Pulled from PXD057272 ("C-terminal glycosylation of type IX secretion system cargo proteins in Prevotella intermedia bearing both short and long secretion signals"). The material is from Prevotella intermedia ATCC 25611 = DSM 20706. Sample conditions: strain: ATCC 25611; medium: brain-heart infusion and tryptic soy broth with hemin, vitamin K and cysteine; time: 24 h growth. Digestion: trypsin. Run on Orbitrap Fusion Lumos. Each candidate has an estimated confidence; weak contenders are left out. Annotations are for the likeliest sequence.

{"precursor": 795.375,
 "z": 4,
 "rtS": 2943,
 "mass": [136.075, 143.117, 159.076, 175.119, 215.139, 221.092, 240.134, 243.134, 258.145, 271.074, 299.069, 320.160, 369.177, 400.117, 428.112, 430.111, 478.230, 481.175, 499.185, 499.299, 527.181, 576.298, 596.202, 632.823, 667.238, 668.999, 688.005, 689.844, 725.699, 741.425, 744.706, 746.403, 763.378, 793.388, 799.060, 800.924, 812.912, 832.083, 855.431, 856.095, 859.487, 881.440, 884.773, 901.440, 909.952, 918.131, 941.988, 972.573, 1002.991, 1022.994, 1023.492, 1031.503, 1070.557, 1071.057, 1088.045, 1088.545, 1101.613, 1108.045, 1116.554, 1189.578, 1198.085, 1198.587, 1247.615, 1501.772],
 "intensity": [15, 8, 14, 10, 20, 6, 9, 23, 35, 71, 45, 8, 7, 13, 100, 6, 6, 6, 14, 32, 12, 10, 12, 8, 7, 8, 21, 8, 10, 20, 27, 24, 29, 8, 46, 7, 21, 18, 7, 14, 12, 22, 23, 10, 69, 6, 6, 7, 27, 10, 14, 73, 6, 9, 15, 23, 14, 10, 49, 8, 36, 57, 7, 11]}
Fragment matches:
y1 175.119
y4 499.299
y6 741.425
y10^2 632.823
y11^2 689.844
y12^2 763.378
y13^2 812.912
y14^2 881.440
y15^2 909.952
y16^2 1002.991
y16^3 668.999
y17^2 1031.503
y17^3 688.005
y18^2 1088.045
y18^3 725.699
y19^2 1116.554
y19^3 744.706
y20^2 1198.085
y20^3 799.060
y21^2 1247.615
y21^3 832.083
y23^3 884.773
b2 299.069
b3 428.112
b4 527.181
y15-17^2 901.440
y17-17^2 1022.994
y19-17^2 1108.045
y20-17^2 1189.578
b5-18 596.202
b6-18 667.238
a2 271.074
a3 400.117
a4 499.185
internal SA 159.076
internal LE-28 215.139
internal YG 221.092
internal VSA-18 240.134
internal LE 243.134
internal VSA 258.145
internal VYG 320.160
immonium Y 136.075
y17-17^2 M+1 1023.492
y18^2 M+1 1088.545
y20^2 M+1 1198.587
Hits:
#1 C[+47.9847]FEVSAVYGLGWGHVFNHRDDLEPINR - 90%
Mods: trioxidation on C1
Elemental formula: C141H204N40O43S
Calculated monoisotopic mass: 3177.4727 Da
Explained intensity: 87%
Cleavages seen: 18 of 26
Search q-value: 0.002